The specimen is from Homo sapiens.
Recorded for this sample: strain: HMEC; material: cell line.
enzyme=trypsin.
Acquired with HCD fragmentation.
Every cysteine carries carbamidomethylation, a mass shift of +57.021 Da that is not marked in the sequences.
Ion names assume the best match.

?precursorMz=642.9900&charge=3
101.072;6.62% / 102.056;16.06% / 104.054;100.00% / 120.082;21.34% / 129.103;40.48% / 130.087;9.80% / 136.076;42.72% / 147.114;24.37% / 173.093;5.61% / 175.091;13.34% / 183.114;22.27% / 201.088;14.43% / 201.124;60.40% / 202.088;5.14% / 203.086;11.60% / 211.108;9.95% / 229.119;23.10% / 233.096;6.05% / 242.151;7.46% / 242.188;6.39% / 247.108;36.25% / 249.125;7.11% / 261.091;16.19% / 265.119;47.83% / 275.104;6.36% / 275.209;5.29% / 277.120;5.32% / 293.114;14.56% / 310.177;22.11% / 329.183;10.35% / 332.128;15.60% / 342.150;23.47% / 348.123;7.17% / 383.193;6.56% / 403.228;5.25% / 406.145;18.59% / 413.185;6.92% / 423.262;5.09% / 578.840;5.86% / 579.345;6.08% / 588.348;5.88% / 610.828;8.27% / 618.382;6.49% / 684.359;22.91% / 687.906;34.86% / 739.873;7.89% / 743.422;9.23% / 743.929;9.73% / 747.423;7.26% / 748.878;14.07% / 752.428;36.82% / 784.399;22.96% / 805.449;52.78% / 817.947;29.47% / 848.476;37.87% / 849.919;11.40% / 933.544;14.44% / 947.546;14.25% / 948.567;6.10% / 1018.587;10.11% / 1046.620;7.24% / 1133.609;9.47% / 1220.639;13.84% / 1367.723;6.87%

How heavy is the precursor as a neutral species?
1925.948 Da, obtained as 3 × (m/z − 1.00728).

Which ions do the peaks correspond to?
147.114: y1, 275.209: y2, 618.382: y5, 747.423: y6, 848.476: y7, 947.546: y8, 1018.587: y9, 1133.609: y10, 1220.639: y11, 610.828: y11^2, 1367.723: y12, 684.359: y12^2, 748.878: y13^2, 784.399: y14^2, 849.919: y15^2, 229.119: b2, 129.103: y1-18, 130.087: y1-17, 739.873: y13-18^2, 211.108: b2-18, 342.150: b3-18, 413.185: b4-18, 102.056: a1, 201.124: a2, 173.093: AE-28 internal, 175.091: MA-28 internal, 201.088: AE internal, 203.086: MA internal, 242.188: LK internal, 249.125: EF-28 internal, 277.120: EF internal, 332.128: MAE internal, 104.054: immonium M, 120.082: immonium F

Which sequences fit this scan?
EVMAEFSDAVTEETLKK, 0.90

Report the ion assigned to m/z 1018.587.
The ion at m/z 1018.587 is y9, corresponding to the last 9 residues (AVTEETLKK), charge 1+.

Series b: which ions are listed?
b2.

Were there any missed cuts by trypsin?
The peptide has 1, after K16.